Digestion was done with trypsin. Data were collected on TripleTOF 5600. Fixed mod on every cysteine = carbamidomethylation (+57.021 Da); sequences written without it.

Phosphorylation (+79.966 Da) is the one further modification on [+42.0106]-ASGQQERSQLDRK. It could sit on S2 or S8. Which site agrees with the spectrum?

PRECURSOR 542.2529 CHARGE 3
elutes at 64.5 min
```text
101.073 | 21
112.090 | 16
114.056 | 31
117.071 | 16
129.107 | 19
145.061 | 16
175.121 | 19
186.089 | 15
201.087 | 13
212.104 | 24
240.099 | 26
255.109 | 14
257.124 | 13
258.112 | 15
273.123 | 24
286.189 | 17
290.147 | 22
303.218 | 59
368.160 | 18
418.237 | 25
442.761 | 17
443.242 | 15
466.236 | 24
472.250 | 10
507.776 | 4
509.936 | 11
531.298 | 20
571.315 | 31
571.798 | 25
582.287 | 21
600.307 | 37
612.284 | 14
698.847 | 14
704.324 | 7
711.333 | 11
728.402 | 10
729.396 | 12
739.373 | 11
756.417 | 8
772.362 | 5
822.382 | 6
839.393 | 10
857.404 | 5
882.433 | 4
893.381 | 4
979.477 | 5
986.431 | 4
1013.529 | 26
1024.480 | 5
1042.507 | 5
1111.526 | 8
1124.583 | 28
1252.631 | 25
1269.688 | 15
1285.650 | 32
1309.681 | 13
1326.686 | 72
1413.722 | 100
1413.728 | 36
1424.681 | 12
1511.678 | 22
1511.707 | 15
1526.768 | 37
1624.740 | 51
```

The location is S8: [+42.0106]-ASGQQERS[+79.9663]QLDRK. Localization to S8 is in line with b2 at 201.087, b3 at 258.112 and y11 at 1424.681; localization to S2 is not.

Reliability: 98%
Interpreted peaks:
immonium Q	101.073
b1	114.056
internal-SG	145.061
internal-GQ	186.089
b2	201.087
b3-H2O	240.099
internal-SGQ-H2O	255.109
internal-QQ	257.124
b3	258.112
internal-SGQ	273.123
y2-NH3	286.189
y2	303.218
b4-H2O	368.160
y3	418.237
y7-H3PO4(2+)	442.761
y9-H3PO4(2+)	571.315
y11-NH3(2+)	704.324
y6-H3PO4	728.402
y8-H3PO4	1013.529
y8	1111.526
y10-H3PO4	1269.688
y11-H3PO4	1326.686
y12-H3PO4	1413.722
y11	1424.681
y12	1511.707